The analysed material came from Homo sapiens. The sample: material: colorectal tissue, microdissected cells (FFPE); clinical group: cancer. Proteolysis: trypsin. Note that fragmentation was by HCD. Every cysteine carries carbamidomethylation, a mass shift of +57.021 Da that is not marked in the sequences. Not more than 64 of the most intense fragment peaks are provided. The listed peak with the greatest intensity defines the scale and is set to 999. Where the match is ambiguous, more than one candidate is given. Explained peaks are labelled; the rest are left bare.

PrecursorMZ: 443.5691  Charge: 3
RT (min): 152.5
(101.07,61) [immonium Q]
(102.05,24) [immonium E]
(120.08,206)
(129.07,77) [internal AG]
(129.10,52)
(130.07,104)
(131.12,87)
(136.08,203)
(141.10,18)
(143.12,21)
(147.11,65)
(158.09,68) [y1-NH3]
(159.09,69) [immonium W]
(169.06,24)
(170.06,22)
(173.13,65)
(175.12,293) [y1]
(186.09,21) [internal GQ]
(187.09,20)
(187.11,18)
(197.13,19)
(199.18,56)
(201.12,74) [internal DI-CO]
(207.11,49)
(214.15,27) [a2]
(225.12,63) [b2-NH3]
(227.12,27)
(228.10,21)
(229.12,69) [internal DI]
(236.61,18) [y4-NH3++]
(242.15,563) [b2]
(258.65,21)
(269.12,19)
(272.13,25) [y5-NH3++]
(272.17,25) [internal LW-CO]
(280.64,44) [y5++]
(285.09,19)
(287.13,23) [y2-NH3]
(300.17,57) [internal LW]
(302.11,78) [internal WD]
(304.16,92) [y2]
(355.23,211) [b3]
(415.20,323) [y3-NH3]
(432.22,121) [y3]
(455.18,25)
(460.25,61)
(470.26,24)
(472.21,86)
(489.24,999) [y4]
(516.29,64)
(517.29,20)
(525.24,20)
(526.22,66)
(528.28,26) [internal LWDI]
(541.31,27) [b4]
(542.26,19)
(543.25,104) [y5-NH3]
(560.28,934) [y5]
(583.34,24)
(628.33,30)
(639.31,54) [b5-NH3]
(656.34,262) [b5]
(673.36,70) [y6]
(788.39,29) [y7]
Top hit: LQLWDIAGQER
Confidence in the match: high, 99%
Calculated mass: 1327.6884 Da
Mass error: -2.2 ppm
Share of listed intensity explained: 76%
Bond coverage: 9 of 10
Neutral mass: 1327.685 Da
Residues the ladder does not order: L1-Q2